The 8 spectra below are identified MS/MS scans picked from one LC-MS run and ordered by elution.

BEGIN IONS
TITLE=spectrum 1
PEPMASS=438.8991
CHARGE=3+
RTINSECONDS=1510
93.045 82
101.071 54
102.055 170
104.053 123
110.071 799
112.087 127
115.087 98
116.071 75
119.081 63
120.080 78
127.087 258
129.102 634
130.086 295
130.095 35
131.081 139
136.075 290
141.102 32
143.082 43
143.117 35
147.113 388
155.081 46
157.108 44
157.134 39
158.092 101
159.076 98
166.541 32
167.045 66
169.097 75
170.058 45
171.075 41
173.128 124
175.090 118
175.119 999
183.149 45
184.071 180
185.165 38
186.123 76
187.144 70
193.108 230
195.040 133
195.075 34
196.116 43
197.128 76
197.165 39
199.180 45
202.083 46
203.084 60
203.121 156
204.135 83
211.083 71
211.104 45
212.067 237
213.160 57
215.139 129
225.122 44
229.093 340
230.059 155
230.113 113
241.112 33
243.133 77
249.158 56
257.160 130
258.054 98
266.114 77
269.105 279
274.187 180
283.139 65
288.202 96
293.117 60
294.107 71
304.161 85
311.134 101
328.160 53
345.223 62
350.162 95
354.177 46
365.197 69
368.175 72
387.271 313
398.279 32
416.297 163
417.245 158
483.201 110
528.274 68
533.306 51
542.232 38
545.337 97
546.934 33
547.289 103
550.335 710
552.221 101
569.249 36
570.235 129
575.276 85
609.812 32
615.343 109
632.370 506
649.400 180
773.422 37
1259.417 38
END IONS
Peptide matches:
#1 HMVDSISEKLR, 99%
Error: -0.5 ppm; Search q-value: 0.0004
Fragment annotation: 175.119 -> y1+, 110.071 -> immonium H, 632.370 -> y5+, 269.105 -> b2+, 102.055 -> immonium E, 416.297 -> y3+, 570.235 -> b5+, 112.087 -> immonium R-NH3, 104.053 -> immonium M, 483.201 -> b4+, 615.343 -> y5-NH3+, 552.221 -> b5-H2O+, 158.092 -> y1-NH3+, 545.337 -> y4+, 288.202 -> y2+, 350.162 -> b3-H2O+, 368.175 -> b3+, 157.108 -> y1-H2O+, 241.112 -> a2+
Probably mixed in: NNVYIVR [z=2] - 229.093 -> b2+, 274.187 -> y2+, 328.160 -> b3+, 387.271 -> y3+, 550.335 -> y4+, 649.400 -> y5+

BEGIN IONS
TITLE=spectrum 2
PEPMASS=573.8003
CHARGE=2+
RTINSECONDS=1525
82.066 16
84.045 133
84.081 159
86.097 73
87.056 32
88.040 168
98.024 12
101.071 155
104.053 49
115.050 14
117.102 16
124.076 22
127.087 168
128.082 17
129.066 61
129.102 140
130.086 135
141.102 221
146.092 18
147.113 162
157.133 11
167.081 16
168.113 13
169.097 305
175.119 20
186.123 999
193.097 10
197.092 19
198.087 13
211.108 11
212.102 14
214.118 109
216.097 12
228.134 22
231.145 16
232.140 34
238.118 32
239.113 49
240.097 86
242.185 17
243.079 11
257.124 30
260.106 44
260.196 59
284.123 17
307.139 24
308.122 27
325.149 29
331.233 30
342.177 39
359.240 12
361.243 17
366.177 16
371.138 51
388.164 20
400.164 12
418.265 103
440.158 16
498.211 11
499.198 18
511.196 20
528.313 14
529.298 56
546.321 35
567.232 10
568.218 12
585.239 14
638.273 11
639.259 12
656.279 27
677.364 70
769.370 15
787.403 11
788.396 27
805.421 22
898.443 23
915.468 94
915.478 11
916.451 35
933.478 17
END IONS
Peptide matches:
#1 NVQQMQSALK, 99%
Error: -0.2 ppm; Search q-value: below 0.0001
Fragment annotation: 186.123 -> a2+, 147.113 -> y1+, 84.081 -> immonium K-NH3, 101.071 -> immonium Q, 129.102 -> y1-H2O+, 130.086 -> y1-NH3+, 84.045 -> immonium Q-NH3, 214.118 -> b2+, 418.265 -> y4+, 915.468 -> y8-H2O+, 86.097 -> immonium L/I, 677.364 -> y6+, 260.196 -> y2+, 529.298 -> y5-NH3+, 104.053 -> immonium M, 260.106 -> int(QM), 342.177 -> b3+, 546.321 -> y5+, 916.451 -> y8-NH3+, 87.056 -> a1+, 331.233 -> y3+, 257.124 -> int(QQ), 325.149 -> b3-NH3+, 788.396 -> y7-NH3+, 228.134 -> int(VQ), 805.421 -> y7+, 388.164 -> int(QQM), 197.092 -> b2-NH3+, 933.478 -> y8+, 242.185 -> y2-H2O+, 528.313 -> y5-H2O+, 198.087 -> int(QS-H2O), 216.097 -> int(QS)

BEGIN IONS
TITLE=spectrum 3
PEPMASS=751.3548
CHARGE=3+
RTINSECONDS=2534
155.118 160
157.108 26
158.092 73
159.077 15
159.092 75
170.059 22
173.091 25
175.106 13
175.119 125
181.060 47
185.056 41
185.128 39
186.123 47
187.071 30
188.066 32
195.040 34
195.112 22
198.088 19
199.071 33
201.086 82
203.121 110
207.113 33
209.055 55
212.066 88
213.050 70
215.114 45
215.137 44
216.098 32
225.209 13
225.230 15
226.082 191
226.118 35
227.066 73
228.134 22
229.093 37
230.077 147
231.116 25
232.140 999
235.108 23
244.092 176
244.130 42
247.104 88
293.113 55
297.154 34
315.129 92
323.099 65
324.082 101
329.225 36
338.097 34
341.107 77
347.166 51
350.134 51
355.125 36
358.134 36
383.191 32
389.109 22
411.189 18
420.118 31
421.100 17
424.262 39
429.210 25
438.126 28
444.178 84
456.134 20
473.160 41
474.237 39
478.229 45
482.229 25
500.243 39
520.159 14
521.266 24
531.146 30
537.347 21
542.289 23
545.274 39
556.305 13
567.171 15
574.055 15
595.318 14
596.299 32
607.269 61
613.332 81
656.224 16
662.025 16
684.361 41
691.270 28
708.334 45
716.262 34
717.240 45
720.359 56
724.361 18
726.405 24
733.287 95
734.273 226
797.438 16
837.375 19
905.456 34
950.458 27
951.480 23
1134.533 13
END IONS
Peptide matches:
#1 VMKDAYELGKQDALAENENN, 90%
Error: -0.0 ppm; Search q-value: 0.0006
Fragment annotation: 230.077 -> y2-NH3+, 203.121 -> a2+, 247.104 -> y2+, 708.334 -> b6+, 473.160 -> y4-NH3+, 474.237 -> b4+, 545.274 -> b5+, 229.093 -> y2-H2O+, 358.134 -> y3-H2O+, 950.458 -> b8+, 231.116 -> b2+, 837.375 -> b7+

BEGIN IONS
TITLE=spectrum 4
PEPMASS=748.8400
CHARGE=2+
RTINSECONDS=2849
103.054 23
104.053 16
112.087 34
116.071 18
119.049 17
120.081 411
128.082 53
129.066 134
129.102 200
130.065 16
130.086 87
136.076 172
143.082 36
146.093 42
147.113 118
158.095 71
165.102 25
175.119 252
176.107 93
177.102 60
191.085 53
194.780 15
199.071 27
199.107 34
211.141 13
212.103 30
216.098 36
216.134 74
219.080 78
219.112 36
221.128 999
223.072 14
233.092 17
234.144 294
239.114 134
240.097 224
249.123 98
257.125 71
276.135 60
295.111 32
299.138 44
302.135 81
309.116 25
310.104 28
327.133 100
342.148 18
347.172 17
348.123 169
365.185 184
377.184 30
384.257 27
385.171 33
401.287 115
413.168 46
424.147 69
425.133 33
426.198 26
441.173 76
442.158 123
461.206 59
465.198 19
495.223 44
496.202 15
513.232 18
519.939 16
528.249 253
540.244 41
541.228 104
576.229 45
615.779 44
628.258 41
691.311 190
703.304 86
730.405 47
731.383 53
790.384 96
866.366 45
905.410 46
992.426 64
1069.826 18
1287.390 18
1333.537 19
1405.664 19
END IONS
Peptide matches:
#1 TFQQSDVYYMSK, 99%
Error: +0.1 ppm; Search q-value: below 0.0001
Fragment annotation: 221.128 -> a2+, 120.081 -> immonium F, 234.144 -> y2+, 528.249 -> y4+, 129.102 -> y1-H2O+, 691.311 -> y5+, 365.185 -> y3+, 136.076 -> immonium Y, 147.113 -> y1+, 541.228 -> int(DVYY), 327.133 -> int(YY), 249.123 -> b2+, 790.384 -> y6+, 130.086 -> y1-NH3+, 302.135 -> int(SDV), 219.080 -> int(MS), 216.134 -> y2-H2O+, 257.125 -> int(QQ), 276.135 -> int(FQ), 191.085 -> int(MS-CO), 905.410 -> y7+, 299.138 -> int(YY-CO), 615.779 -> y10-H2O++, 216.098 -> int(QS), 295.111 -> int(YM), 377.184 -> b3+, 465.198 -> int(SDVY), 1333.537 -> b11-NH3+, 347.172 -> y3-H2O+, 104.053 -> immonium M

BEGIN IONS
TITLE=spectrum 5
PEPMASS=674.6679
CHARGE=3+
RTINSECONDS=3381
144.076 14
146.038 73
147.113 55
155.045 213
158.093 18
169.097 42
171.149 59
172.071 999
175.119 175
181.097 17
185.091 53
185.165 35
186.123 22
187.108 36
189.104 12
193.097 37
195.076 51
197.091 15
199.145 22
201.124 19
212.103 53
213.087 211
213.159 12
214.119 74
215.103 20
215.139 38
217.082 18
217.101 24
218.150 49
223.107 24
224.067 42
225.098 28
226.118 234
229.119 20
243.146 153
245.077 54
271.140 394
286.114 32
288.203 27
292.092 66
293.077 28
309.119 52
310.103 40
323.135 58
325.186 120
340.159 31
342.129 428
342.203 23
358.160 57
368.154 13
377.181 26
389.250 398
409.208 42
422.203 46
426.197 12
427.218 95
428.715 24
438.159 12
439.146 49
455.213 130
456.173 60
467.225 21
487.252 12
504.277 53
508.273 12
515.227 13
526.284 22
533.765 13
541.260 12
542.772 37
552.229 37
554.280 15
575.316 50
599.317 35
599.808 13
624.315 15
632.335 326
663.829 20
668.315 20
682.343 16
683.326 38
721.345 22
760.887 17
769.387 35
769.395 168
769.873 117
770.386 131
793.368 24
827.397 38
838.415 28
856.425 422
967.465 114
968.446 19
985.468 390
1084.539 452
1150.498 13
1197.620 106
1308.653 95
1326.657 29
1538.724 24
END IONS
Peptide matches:
#1 GNVVNPDEIVESHGADTLR, 99%
Error: +0.2 ppm; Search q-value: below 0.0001
Fragment annotation: 172.071 -> b2+, 1084.539 -> y10+, 342.129 -> int(PDE), 856.425 -> y8+, 389.250 -> y3+, 271.140 -> b3+, 985.468 -> y9+, 632.335 -> y6+, 155.045 -> b2-NH3+, 213.087 -> int(PD), 175.119 -> y1+, 769.395 -> y7+, 243.146 -> a3+, 455.213 -> int(PDEI), 769.873 -> y14++, 967.465 -> y9-H2O+, 1197.620 -> y11+, 1308.653 -> y12-H2O+, 214.119 -> int(NV), 456.173 -> int(NPDE), 171.149 -> int(VV-CO), 358.160 -> int(DEI), 245.077 -> int(DE), 185.091 -> int(PD-CO), 212.103 -> int(NP), 504.277 -> y4+, 575.316 -> y5+, 683.326 -> int(PDEIVE), 215.139 -> int(TL), 542.772 -> y10++, 599.317 -> y11++, 185.165 -> int(IV-CO), 1326.657 -> y12+, 838.415 -> y8-H2O+, 225.098 -> int(SH), 288.203 -> y2+, 1538.724 -> y14+, 428.715 -> y8++, 342.203 -> int(EIV), 721.345 -> y13++, 186.123 -> y3-H2O++, 199.145 -> int(VV), 467.225 -> b5-NH3+, 663.829 -> y12++, 229.119 -> int(VE), 201.124 -> int(VE-CO), 968.446 -> y9-NH3+, 158.093 -> y1-NH3+, 217.082 -> int(ES), 554.280 -> int(PDEIV), 144.076 -> a2+, 533.765 -> y10-H2O++, 487.252 -> y4-NH3+, 213.159 -> int(IV), 426.197 -> int(VNPD)

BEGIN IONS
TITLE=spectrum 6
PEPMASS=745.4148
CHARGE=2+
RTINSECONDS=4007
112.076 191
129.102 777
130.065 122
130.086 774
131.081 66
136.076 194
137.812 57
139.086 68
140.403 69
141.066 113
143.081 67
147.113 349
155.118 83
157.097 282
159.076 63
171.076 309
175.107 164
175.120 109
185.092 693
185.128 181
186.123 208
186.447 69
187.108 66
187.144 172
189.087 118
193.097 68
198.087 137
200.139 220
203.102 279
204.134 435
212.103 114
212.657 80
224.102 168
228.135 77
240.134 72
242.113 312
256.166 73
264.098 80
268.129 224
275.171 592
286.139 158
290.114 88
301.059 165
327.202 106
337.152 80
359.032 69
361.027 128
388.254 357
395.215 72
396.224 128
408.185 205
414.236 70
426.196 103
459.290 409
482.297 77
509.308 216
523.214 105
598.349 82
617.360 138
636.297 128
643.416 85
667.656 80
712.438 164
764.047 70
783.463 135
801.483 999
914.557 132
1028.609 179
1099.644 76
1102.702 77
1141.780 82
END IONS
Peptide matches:
#1 TTTSANLGTALALAGK, 99%
Error: +0.2 ppm; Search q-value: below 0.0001
Fragment annotation: 801.483 -> y9+, 129.102 -> y1-H2O+, 130.086 -> y1-NH3+, 185.092 -> b2-H2O+, 275.171 -> y3+, 204.134 -> y2+, 459.290 -> y5+, 388.254 -> y4+, 147.113 -> y1+, 171.076 -> int(TS-H2O), 203.102 -> b2+, 200.139 -> int(NL-CO), 186.123 -> y2-H2O+, 185.128 -> int(AL), 1028.609 -> y11+, 175.107 -> a2+, 286.139 -> b3-H2O+, 783.463 -> y9-H2O+, 914.557 -> y10+, 189.087 -> int(TS), 141.066 -> int(SA-H2O), 643.416 -> y7+, 228.135 -> int(NL), 1099.644 -> y12+, 256.166 -> int(ALA), 187.108 -> y2-NH3+, 131.081 -> int(SA-CO), 159.076 -> int(SA)

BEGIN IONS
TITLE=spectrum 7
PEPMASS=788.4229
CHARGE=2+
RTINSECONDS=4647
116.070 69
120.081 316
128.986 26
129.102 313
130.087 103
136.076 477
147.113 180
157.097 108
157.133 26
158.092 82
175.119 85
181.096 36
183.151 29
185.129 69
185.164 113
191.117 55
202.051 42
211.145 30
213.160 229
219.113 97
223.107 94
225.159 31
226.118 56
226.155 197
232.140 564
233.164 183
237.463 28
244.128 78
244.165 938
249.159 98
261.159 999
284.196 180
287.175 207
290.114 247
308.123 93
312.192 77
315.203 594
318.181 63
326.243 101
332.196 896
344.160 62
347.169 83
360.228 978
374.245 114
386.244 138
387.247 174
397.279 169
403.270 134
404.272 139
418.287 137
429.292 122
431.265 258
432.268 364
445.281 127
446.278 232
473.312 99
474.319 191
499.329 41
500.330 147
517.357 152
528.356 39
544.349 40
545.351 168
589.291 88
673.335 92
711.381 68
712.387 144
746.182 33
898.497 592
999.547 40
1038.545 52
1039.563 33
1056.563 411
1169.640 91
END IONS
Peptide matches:
#1 VGSYLGTPIVLEDGR, 99%
Error: +0.5 ppm; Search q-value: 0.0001
Fragment annotation: 898.497 -> y8+, 232.140 -> y2+, 136.076 -> immonium Y, 1056.563 -> y10+, 129.102 -> a2+, 290.114 -> int(GSY-H2O), 157.097 -> b2+, 326.243 -> int(IVL), 308.123 -> int(GSY), 1169.640 -> y11+, 589.291 -> y5+, 175.119 -> y1+, 347.169 -> y3+, 158.092 -> y1-NH3+, 244.128 -> b3+, 312.192 -> int(TPI), 226.118 -> b3-H2O+, 1038.545 -> y10-H2O+, 999.547 -> y9+

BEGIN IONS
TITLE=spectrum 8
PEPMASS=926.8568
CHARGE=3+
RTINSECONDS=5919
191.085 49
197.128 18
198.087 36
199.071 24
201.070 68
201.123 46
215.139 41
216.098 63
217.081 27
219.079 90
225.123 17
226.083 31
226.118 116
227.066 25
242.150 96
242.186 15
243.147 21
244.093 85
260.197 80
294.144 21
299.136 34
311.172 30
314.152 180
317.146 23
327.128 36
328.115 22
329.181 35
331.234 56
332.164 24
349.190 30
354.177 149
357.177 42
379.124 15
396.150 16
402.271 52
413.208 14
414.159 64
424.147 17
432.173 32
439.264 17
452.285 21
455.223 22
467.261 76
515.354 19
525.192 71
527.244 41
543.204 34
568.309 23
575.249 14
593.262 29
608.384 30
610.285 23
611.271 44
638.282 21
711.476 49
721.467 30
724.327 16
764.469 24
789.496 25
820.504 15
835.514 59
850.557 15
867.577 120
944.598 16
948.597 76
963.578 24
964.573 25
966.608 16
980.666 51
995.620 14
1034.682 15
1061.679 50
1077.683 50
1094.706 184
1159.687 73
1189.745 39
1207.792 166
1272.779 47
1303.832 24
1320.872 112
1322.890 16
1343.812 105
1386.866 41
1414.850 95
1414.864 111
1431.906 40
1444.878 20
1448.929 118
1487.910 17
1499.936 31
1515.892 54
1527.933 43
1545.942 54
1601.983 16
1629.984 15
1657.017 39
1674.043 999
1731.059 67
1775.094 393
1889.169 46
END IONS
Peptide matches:
#1 MSIQDTNTITPQQLINIRPVIAAIK, 99%
Error: +0.4 ppm; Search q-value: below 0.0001
Fragment annotation: 1674.043 -> y15+, 1775.094 -> y16+, 1094.706 -> y10+, 314.152 -> b3-H2O+, 1207.792 -> y11+, 354.177 -> int(PQQ), 867.577 -> y8+, 1448.929 -> y13+, 226.118 -> int(PQ), 1320.872 -> y12+, 242.150 -> int(IQ), 219.079 -> b2+, 244.093 -> int(QD), 260.197 -> y2+, 467.261 -> int(PQQL), 201.070 -> b2-H2O+, 216.098 -> int(TN), 331.234 -> y3+, 402.271 -> y4+, 980.666 -> y9+, 1077.683 -> y10-NH3+, 191.085 -> a2+, 711.476 -> y7+, 201.123 -> int(SI), 357.177 -> int(IQD), 215.139 -> int(TI), 1431.906 -> y13-NH3+, 1657.017 -> y15-NH3+, 198.087 -> int(TN-H2O), 329.181 -> int(SIQ), 299.136 -> int(TNT-H2O), 432.173 -> int(DTNT), 311.172 -> int(SIQ-H2O), 217.081 -> int(DT), 332.164 -> b3+, 199.071 -> int(DT-H2O), 317.146 -> int(TNT), 455.223 -> int(TPQQ), 452.285 -> int(PVIAA), 515.354 -> y5+, 197.128 -> int(PV), 944.598 -> y17++, 850.557 -> y8-NH3+, 242.186 -> y2-H2O+, 575.249 -> b5+

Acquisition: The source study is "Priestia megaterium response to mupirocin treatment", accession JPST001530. Sample species: Priestia megaterium NBRC 15308 = ATCC 14581. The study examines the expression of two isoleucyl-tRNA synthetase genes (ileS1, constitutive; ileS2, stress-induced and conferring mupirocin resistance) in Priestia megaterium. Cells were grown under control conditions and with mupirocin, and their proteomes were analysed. Recorded for this sample: strain: NBRC 15308 (ATCC 14581). Enzyme used for proteolysis: trypsin. Instrument for these spectra: Q Exactive.